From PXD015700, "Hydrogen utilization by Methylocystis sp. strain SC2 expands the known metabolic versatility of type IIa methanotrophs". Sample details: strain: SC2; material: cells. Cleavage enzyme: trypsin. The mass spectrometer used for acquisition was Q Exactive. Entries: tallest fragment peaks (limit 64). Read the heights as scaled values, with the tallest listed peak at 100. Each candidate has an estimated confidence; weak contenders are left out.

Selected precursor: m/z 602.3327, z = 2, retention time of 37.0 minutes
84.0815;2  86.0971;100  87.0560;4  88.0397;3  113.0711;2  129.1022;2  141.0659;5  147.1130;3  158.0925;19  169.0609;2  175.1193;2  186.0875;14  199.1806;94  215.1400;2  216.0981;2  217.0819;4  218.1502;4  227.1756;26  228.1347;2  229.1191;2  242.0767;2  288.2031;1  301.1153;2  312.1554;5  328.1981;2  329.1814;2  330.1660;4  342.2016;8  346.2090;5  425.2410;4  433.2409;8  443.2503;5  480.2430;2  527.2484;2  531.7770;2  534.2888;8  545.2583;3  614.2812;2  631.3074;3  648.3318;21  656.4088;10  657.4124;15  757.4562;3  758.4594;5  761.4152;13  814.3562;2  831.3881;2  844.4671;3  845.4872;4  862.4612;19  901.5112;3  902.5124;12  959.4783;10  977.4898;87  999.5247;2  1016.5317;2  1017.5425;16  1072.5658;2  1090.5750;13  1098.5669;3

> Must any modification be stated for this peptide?
No, none.

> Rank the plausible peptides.
* IIDTLNTSQAK (99%)

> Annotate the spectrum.
Imm-K-NH3 at 84.0815, Imm-L/I at 86.0971, Imm-N at 87.0560, Imm-D at 88.0397, y1-H2O+ at 129.1022, y1+ at 147.1130, a2+ at 199.1806, internal TL at 215.1400, internal NT at 216.0981, internal DT at 217.0819, y2+ at 218.1502, b2+ at 227.1756, internal LN at 228.1347, internal ID at 229.1191, internal IDT-H2O at 312.1554, y3-H2O+ at 328.1981, y3-NH3+ at 329.1814, internal IDT at 330.1660, b3+ at 342.2016, y3+ at 346.2090, b4-H2O+ at 425.2410, y4+ at 433.2409, b4+ at 443.2503, y9-H2O++ at 480.2430, y5+ at 534.2888, y6-NH3+ at 631.3074, y6+ at 648.3318, y7+ at 761.4152, y8+ at 862.4612, y9-H2O+ at 959.4783, y9+ at 977.4898, y10-H2O+ at 1072.5658, y10+ at 1090.5750

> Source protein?
ParA family protein (EHO51_09715, A0A3G8M5X7, Methylocystis rosea), residues 104 to 114; number of other genes with the same peptide: 1.

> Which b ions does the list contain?
b2, b3 and b4.